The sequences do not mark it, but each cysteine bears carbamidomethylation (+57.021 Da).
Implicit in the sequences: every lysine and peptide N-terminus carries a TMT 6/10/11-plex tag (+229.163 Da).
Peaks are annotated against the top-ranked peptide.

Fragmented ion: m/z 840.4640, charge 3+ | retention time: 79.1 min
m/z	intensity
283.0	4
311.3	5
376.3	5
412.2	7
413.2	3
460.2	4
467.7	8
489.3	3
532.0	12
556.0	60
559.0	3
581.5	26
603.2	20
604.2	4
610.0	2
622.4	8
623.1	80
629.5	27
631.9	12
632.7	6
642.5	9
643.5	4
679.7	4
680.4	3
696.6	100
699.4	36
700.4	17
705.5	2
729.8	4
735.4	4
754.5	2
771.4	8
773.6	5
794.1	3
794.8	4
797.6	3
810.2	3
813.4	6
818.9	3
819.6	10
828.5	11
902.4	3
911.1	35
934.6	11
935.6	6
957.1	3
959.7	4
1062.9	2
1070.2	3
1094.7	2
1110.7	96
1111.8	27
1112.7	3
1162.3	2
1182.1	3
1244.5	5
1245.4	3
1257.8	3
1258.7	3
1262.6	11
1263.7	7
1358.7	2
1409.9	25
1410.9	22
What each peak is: y1 376.3 | y2 489.3 | b7 2+ 532.0 | y8 2+ 556.0 | b8 2+ 581.5 | b3 603.2 | b3 isotope 604.2 | b9-H2O 2+ 623.1 | y9 2+ 629.5 | b9 2+ 631.9 | b10-H2O 2+ 696.6 | y4 699.4 | b10 2+ 705.5 | b5 771.4 | y5 828.5 | b6 934.6 | b6 isotope 935.6 | y8 1110.7 | y8 isotope 1111.8 | y9 1257.8 | b9 1262.6 | b9 isotope 1263.7 | y10 1358.7 | b10 1409.9 | b10 isotope 1410.9
Rank 1: NMQPAYQVTFPGQEPILK
Probability: 99%
Other possibilities: n/a
Molecular formula: C110[13C]8H185N25[15N]2O31S | Calculated mass: 2518.3660 Da | Intensity explained: 75% | From protein: Eukaryotic translation initiation factor 2D (Eif2d, Q61211) | Location: 454-471 | Organism: Mus musculus | Observed mass: 2518.370 Da | Residues whose order the peaks leave open: N1-Q3, P4-A5, P11-Q13, P15-I16

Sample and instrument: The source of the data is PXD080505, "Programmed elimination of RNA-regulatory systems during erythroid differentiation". The study's record names Homo sapiens and Mus musculus. Experimental condition: material: sorted blood reticulocytes; method: TMT multiplexed, SPS-MS3 with FAIMS; fraction: BPRP fraction 10. Digestion of the proteins employed trypsin. Fragmentation method: CID. Fragment tolerance: 0.5 m/z.